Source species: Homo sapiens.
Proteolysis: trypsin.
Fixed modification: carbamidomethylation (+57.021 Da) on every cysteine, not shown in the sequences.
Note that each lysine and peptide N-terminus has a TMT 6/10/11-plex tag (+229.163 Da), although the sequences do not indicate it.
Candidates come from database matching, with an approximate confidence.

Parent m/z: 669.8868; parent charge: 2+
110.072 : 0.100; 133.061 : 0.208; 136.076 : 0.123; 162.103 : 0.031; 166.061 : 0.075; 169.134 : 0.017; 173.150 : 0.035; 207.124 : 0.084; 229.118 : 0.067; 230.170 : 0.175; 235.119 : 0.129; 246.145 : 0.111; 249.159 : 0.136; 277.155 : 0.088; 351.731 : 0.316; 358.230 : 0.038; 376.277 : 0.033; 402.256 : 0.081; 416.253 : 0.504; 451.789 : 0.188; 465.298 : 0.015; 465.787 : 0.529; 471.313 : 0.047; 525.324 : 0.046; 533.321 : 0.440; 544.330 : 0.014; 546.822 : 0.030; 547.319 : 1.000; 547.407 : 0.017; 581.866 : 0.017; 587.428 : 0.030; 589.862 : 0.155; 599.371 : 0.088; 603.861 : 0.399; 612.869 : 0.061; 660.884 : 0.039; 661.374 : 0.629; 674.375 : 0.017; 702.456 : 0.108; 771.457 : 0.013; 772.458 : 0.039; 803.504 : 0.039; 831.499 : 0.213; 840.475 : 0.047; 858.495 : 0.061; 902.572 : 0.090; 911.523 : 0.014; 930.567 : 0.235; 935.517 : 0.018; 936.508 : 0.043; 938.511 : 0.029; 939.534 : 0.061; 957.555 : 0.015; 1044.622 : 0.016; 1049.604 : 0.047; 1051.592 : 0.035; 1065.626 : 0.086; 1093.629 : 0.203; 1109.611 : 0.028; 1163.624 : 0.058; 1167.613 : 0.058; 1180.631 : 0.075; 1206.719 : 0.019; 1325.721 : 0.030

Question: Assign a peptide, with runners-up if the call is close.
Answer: KDEVYLN
Probability: 98%

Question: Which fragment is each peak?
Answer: 547.32 b5^2+; 661.37 precursor-NH3^2+; 465.79 b4^2+; 603.86 b6^2+; 930.57 b4; 831.50 b3; 133.06 y1; 1093.63 b5; 230.17 tag ion; 249.16 internal YL-CO; 136.08 imm Y; 246.15 y2; 702.46 b2; 902.57 a4; 277.16 internal YL; 229.12 y2-NH3; 660.88 precursor-H2O^2+; 803.50 a3; 587.43 b1; 1206.72 b6

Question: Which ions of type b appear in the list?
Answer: b1, b2, b3, b4, b5 and b6.